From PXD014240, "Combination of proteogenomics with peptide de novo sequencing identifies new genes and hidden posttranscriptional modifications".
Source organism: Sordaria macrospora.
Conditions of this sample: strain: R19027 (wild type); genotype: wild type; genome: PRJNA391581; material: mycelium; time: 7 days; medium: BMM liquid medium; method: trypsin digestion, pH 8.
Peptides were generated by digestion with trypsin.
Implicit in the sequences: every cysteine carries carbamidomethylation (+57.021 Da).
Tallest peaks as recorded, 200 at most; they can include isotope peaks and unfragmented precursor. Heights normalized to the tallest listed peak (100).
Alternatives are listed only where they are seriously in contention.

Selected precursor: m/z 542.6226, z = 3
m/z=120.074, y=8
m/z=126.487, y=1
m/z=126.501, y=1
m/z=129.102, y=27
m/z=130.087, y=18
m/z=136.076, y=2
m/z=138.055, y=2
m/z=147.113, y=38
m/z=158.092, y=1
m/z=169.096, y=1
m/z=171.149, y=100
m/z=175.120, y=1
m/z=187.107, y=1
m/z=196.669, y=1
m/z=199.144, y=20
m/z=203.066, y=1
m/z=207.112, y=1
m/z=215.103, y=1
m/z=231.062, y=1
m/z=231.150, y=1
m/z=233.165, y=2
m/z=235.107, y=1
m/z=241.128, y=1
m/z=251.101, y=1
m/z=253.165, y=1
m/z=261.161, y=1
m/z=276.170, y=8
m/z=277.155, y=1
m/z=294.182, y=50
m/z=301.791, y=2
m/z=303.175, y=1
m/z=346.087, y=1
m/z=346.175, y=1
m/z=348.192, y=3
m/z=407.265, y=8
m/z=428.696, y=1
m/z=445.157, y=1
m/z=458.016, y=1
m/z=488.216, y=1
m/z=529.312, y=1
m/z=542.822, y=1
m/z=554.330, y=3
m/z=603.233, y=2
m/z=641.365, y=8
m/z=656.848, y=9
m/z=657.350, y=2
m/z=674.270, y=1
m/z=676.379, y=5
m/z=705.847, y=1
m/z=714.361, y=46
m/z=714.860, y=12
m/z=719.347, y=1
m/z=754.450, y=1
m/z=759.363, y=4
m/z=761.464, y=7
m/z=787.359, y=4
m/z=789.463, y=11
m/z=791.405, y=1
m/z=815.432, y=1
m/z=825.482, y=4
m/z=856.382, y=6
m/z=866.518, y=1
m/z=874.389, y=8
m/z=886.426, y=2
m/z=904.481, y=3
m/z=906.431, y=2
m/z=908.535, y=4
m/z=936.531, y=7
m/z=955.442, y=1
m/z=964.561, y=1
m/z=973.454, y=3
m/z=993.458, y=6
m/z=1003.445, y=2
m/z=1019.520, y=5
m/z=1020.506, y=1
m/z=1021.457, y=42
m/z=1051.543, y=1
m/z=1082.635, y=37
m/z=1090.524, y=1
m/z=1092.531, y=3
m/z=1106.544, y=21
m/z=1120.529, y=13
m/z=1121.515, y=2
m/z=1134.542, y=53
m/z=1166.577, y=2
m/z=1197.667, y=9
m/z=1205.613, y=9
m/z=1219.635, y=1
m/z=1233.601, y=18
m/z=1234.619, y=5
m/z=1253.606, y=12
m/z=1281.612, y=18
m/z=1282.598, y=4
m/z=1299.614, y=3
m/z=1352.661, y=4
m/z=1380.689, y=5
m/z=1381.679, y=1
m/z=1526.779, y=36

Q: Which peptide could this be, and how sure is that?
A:
1) VVDDDTRAISFLFK	near certain, 99%

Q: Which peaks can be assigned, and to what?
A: 129.102 [y1-H2O] | 130.087 [y1-NH3] | 147.113 [y1] | 171.149 [a2] | 187.107 [internal VD-CO] | 199.144 [b2] | 203.066 [internal DD-CO] | 207.112 [internal SF-CO] | 215.103 [internal VD] | 231.062 [internal DD] | 233.165 [internal FL-CO] | 235.107 [internal SF] | 261.161 [internal FL] | 276.170 [y2-H2O] | 277.155 [y2-NH3] | 294.182 [y2] | 346.087 [internal DDD] | 348.192 [internal ISF] | 407.265 [y3] | 445.157 [internal VDDD] | 554.330 [y4] | 641.365 [y5] | 656.848 [y11++] | 657.350 [y11++ M+1] | 705.847 [y12-NH3++] | 714.361 [y12++] | 714.860 [y12++ M+1] | 754.450 [y6] | 825.482 [y7] | 964.561 [y8-NH3] | 1082.635 [y9] | 1197.667 [y10] | 1526.779 [y13]

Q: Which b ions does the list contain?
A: b2.

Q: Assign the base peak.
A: The m/z 171.149 peak is a2, meaning the first 2 residues (VV), charge 1+, minus CO.

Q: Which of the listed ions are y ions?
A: y1, y2, y3, y4, y5, y6, y7, y9, y10, y11, y12 and y13.